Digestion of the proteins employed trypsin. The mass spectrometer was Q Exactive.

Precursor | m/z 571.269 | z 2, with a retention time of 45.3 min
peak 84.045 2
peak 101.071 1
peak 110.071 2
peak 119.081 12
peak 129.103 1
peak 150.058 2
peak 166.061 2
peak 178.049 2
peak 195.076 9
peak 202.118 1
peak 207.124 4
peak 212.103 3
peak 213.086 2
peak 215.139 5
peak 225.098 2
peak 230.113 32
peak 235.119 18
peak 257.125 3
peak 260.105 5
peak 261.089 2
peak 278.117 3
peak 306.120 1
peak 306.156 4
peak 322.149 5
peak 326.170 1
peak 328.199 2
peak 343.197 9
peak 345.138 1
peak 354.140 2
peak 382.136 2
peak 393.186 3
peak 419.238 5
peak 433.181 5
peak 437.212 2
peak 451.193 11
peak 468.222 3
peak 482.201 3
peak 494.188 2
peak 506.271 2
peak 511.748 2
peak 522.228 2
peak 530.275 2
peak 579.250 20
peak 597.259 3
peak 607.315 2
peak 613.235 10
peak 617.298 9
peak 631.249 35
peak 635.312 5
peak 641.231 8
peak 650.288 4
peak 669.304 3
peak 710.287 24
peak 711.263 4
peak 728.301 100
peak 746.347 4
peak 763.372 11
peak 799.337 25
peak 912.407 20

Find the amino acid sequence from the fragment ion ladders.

The precursor sits at m/z 571.269 with charge 2+, so the neutral mass is 1140.523 Da.

Reading the y ions from the C-terminus, with water plus a proton (19.018) as the start:
y1 150.058: +131.040 = M
y2 278.117: +128.059 = Q
y4 494.188: +216.071 = a gap consistent with D + T, or E + S
y5 631.249: +137.061 = H
y6 728.301: +97.052 = P
y7 799.337: +71.036 = A
Gap between the last y ion and the whole peptide (MH+): 342.19 = a gap consistent with R + W

Reading from the N-terminal end, the b series starts at a proton (1.007):
b2 230.113: +229.106 = a gap consistent with Q + T
b3 343.197: +113.084 = L/I

Result: <gap 229.106>LAPH<gap 216.071>QM, incomplete where a mass is shown. Each L may be isoleucine.

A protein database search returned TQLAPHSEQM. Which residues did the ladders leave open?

229.106 = TQ (calculated 229.106)
216.071 = SE (calculated 216.075)
Peptide mass: 1140.523 Da (calculated).

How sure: 0.99
Fragment matches:
  84.045 immonium E-H2O
  101.071 immonium Q
  110.071 immonium H
  150.058 y1
  202.118 a2
  207.124 int. PH-CO
  212.103 b2-H2O
  213.086 b2-NH3
  225.098 int. HS
  230.113 b2
  235.119 int. PH
  260.105 y2-H2O
  261.089 y2-NH3
  278.117 y2
  306.156 int. APH
  322.149 int. PHS
  326.170 b3-NH3
  343.197 b3
  345.138 int. SEQ
  354.140 int. HSE
  393.186 int. APHS
  419.238 int. LAPH
  451.193 int. PHSE
  482.201 int. HSEQ
  494.188 y4
  579.250 int. PHSEQ
  613.235 y5-H2O
  631.249 y5
  710.287 y6-H2O
  728.301 y6
  799.337 y7